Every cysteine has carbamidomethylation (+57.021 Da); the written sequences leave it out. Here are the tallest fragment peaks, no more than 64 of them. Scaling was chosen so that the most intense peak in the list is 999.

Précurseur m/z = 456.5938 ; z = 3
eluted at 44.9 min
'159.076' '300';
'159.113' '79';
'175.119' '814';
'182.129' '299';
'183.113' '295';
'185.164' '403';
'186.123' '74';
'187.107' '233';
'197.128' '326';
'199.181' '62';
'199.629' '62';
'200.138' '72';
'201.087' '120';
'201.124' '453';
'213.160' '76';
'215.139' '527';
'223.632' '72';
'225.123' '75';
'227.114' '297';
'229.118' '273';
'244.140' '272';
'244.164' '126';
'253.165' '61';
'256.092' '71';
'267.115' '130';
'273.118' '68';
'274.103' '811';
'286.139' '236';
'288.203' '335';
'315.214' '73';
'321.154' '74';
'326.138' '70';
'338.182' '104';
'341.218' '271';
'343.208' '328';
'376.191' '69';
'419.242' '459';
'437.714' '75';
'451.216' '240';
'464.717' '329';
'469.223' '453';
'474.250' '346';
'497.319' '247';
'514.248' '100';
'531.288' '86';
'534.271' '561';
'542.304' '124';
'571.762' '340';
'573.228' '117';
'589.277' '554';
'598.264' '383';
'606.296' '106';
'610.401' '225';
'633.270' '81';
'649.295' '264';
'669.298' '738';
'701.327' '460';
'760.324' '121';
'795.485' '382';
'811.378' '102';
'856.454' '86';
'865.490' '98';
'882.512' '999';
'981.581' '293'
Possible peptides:
- TGDIVSGQIRPPK, 99%
Mods: none
Elemental formula: C59H102N18O19
Error: +2.0 ppm
Share of listed intensity explained: 25%
Assigned peaks:
882.512,y8+
274.103,b3+
795.485,y7+
159.076,b2+
981.581,y9+
341.218,y3+
497.319,y4+
286.139,int GDI
610.401,y5+
244.164,y2+
865.490,y8-NH3+
256.092,b3-H2O+
273.118,int SGQ

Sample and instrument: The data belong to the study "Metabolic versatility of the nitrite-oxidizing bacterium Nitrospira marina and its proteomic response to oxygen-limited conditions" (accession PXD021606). Sample: Nitrospira marina Nb-295. Filtered fixed cells lysed in SDS buffer; tube-gel trypsin digestion with reduction/alkylation; nanoLC C18 160 min gradient on Q Exactive Orbitrap, data-dependent top 15 MS/MS, m/z 380-1580. Recorded for this sample: strain: Nb-295; material: cells. Proteins were subjected to digestion with trypsin. The mass spectrometer was Q Exactive.